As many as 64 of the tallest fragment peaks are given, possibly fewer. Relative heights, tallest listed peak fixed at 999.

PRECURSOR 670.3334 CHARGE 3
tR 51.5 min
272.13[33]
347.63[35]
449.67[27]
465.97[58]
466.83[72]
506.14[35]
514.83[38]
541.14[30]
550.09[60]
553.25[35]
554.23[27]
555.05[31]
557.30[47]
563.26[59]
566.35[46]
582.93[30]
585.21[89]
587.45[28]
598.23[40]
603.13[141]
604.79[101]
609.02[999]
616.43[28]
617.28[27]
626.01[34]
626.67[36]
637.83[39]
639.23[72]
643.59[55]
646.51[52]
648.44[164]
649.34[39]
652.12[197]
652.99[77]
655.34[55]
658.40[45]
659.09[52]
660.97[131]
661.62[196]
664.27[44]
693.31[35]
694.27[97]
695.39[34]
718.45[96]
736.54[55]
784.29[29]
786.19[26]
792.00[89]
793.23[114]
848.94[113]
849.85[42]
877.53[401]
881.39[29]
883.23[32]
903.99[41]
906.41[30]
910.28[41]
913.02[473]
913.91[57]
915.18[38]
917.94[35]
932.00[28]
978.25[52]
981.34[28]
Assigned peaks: 609.02: y17+++, 913.02: y17++, 877.53: y16++, 661.62: y12++, 603.13: y17-H2O+++, 848.94: y15++, 604.79: y11++, 694.27: y6, 718.45: y13++, 792.00: y14++ or b16++, 695.39: y6 iso1, 981.34: y9
Best candidate: ALAGNM(ox)NINLASEPIGHDR (confident, 99%)
PTMs: oxidation on M6 | Molecular formula: C83H137N27O29S | Monoisotopic mass: 2007.9796 Da | Precursor mass error: -0.6 ppm | Matched intensity: 51% | Backbone bonds with an ion: 8 of 18 | Measured neutral mass: 2007.978 Da

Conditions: Sample from Escherichia coli. Digestion was done with trypsin. Fragmentation technique: CID. Low-resolution MS/MS; allow 0.5 m/z on fragment masses.